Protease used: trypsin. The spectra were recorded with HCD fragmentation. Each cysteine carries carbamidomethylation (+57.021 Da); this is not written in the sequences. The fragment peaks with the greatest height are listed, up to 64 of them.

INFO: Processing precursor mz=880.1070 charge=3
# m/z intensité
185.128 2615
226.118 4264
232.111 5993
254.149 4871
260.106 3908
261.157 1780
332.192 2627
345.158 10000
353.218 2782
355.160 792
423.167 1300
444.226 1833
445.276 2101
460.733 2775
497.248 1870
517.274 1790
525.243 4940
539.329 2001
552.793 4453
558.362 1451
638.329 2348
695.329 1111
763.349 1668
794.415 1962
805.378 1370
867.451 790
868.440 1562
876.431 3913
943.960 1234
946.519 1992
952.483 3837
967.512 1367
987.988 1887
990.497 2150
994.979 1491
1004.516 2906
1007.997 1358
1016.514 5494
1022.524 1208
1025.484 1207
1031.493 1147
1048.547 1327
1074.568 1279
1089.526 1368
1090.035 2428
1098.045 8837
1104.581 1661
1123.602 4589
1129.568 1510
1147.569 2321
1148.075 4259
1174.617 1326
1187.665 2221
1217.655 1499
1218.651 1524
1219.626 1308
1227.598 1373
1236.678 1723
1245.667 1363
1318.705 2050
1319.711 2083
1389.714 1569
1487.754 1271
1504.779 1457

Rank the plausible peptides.
#1 AICVYGAGDLNWMLQNHHLLANK	0.99

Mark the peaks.
261.157: y2+
332.192: y3+
445.276: y4+
558.362: y5+
946.519: y8+
1074.568: y9+
1187.665: y10+
1318.705: y11+
1504.779: y12+
952.483: y16++
987.988: y17++
1016.514: y18++
1098.045: y19++
1147.569: y20++
1227.598: y21++
185.128: b2+
345.158: b3+
444.226: b4+
1487.754: y12-NH3+
943.960: y16-NH3++
1007.997: y18-NH3++
1089.526: y19-NH3++
423.167: int. CVY
1090.035: y19-NH3++ isotope
1148.075: y20++ isotope
1319.711: y11+ isotope